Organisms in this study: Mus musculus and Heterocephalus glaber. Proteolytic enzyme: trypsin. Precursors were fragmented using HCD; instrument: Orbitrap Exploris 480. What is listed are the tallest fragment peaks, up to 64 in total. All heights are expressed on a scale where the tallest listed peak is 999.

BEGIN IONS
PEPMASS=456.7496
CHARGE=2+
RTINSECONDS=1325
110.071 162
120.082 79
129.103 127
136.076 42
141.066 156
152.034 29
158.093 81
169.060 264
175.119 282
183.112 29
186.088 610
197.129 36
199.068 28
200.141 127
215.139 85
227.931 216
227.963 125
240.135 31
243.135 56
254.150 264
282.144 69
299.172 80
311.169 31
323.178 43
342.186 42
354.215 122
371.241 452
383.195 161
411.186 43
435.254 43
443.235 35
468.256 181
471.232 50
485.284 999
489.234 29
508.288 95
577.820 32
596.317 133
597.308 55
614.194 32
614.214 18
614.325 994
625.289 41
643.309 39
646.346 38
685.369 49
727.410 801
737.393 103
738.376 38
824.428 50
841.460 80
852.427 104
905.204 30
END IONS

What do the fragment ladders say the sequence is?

The precursor appears at m/z 456.7496 with charge 2+; its neutral mass is 911.485 Da.

y-ion series, C-terminus onward, starting at 19.018 (water plus a proton):
y1 175.119: +156.101 = R
y3 371.241: +196.122 = possibly P + V (order not shown)
y4 485.284: +114.043 = N
y5 614.325: +129.041 = E
y6 727.410: +113.085 = L/I
y7 841.460: +114.050 = N
From the final y ion to the whole peptide (MH+): 71.03 = A

Take a proton (1.007) as the start and read the b series from the N-terminus:
b2 186.088: +185.081 = possibly A + N, or G + Q (order not shown)
b3 299.172: +113.084 = L/I
b ion 738.376: +439.204 = a stretch that the mass alone does not identify
From the final b ion to the full peptide (MH+, water subtracted): 156.11 = R

Result: ANLEN(196.122 Da)R, incomplete where a mass is shown. Any L could be I.

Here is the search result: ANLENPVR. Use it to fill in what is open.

196.122: PV, 196.121 by calculation
Its calculated mass is 911.482 Da, and the precursor gives 911.485.

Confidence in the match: 99%
Peak assignments:
a2+: 158.093
b2-NH3+: 169.060
y1+: 175.119
b2+: 186.088
int(PV): 197.129
int(LE-CO): 215.139
int(LE): 243.135
b3-NH3+: 282.144
b3+: 299.172
y3-NH3+: 354.215
y3+: 371.241
b4-NH3+: 411.186
y4-NH3+: 468.256
y4+: 485.284
y5-H2O+: 596.317
y5+: 614.325
y6+: 727.410
b7+: 738.376
y7-NH3+: 824.428
y7+: 841.460